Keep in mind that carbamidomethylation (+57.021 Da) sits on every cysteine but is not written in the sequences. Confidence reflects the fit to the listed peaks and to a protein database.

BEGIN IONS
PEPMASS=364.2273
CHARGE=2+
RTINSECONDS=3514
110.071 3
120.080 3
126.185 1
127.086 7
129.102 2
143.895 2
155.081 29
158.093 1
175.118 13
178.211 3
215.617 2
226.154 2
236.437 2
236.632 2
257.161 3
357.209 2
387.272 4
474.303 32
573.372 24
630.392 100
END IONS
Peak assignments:
175.118 → y1 +R
387.272 → y3 +LV
474.303 → y4 +S
573.372 → y5 +V
630.392 → y6 +G
155.081 → b2 +PG
158.093 → y1-17
257.161 → y2-17
127.086 → a2
226.154 → a3
357.209 → int. GVSL
Best hit: PGVSLVR
Probability correct: 0.99
Competing matches: -
Theoretical neutral mass: 726.4388 Da
Cleavages seen: 5 of 6
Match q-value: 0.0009
Peptide ends: one end was not made by the enzyme
Order taken from the database: L5-V6

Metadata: The sample: run type: standard; material: synthetic tryptic peptide pool. Fragmentation: HCD; instrument: Orbitrap Fusion ETD. The peptides are synthetic standards.